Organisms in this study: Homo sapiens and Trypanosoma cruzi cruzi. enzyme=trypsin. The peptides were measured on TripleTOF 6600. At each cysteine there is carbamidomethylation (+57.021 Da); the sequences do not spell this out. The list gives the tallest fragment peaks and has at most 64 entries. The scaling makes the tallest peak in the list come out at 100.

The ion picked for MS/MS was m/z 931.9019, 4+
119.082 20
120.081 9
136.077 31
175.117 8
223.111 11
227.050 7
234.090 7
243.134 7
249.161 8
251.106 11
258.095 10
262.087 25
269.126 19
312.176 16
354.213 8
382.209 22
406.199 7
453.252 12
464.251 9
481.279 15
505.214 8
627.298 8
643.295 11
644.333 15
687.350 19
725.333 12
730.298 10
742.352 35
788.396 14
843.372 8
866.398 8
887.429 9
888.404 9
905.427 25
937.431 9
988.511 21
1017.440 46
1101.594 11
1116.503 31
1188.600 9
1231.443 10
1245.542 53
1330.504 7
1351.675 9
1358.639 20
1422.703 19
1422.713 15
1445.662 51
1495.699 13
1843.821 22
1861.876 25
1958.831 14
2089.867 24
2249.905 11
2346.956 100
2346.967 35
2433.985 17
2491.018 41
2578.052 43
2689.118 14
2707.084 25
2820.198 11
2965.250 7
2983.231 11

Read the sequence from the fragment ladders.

The precursor at m/z 931.9019 with charge 4+ has a neutral mass of 3723.578 Da.

y series, read from the C-terminus, beginning at water plus a proton (19.018):
y1 175.117: +156.099 = R
y2 312.176: +137.059 = H
y ion 730.298: +418.122 = residues left unassigned
y ion 843.372: +113.074 = L/I
y ion 1017.440: +174.068 = a gap consistent with S + S
y ion 1116.503: +99.063 = V
y ion 1245.542: +129.039 = E
y ion 1358.639: +113.097 = L/I
y ion 1495.699: +137.060 = H
y ion 1843.821: +348.122 = residues left unassigned
y ion 1958.831: +115.010 = D
y ion 2089.867: +131.036 = M
y ion 2249.905: +160.038 = C(+57.02)
y ion 2346.956: +97.051 = P
y ion 2433.985: +87.029 = S
y ion 2491.018: +57.033 = G
y ion 2578.052: +87.034 = S
y ion 2707.084: +129.032 = E
y ion 2983.231: +276.147 = perhaps L/I + Y (order unknown)
From: last y ion; to: whole peptide (MH+); difference: 741.35 = residues left unassigned

The b-ion series, read from the N-terminus, with a start of 1.007 (one proton):
b2 262.087: +261.080 = perhaps C(+57.02) + T, or M(+15.99) + N (order unknown)
b ion 643.295: +381.208 = residues left unassigned
b ion 742.352: +99.057 = V
b ion 905.427: +163.075 = Y

Between the cleavages of b 905.427 and y 2707.084, by the precursor mass: 113.08 = L/I

Together the steps give <gap 261.080><gap 381.208>VYLESGSPCMD<gap 348.122>HLEV<gap 174.068>L<gap 418.122>HR, with each open stretch written as its mass. L stands for leucine or isoleucine, which have the same mass.

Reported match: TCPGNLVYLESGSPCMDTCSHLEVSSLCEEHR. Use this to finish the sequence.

TC(cam) accounts for the 261.080 gap (calc. 261.078).
PGNL accounts for the 381.208 gap (calc. 381.201).
TC(cam)S accounts for the 348.122 gap (calc. 348.110).
SS accounts for the 174.068 gap (calc. 174.064).
C(cam)EE accounts for the 418.122 gap (calc. 418.116).
Calculated mass 3723.573 Da; observed 3723.578 Da.

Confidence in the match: confident
Interpreted peaks: 2346.956 = y19; 1245.542 = y10; 1017.440 = y8; 2578.052 = y22; 2491.018 = y21; 742.352 = b7; 1116.503 = y9; 136.077 = immonium Y; 905.427 = b8; 2707.084 = y23; 262.087 = b2; 2089.867 = y17; 1843.821 = y15; 382.209 = int(PGNL); 1358.639 = y11; 269.126 = int(PGN); 2433.985 = y20; 312.176 = y2; 481.279 = int(PGNLV); 1958.831 = y16; 2689.118 = y23-H2O; 1495.699 = y12; 725.333 = b7-NH3; 2983.231 = y25; 643.295 = b6; 2249.905 = y18; 2820.198 = y24; 730.298 = y5; 888.404 = b8-NH3; 175.117 = y1; 843.372 = y6; 406.199 = int(YLE); 2965.250 = y25-H2O; 243.134 = int(LE); 234.090 = a2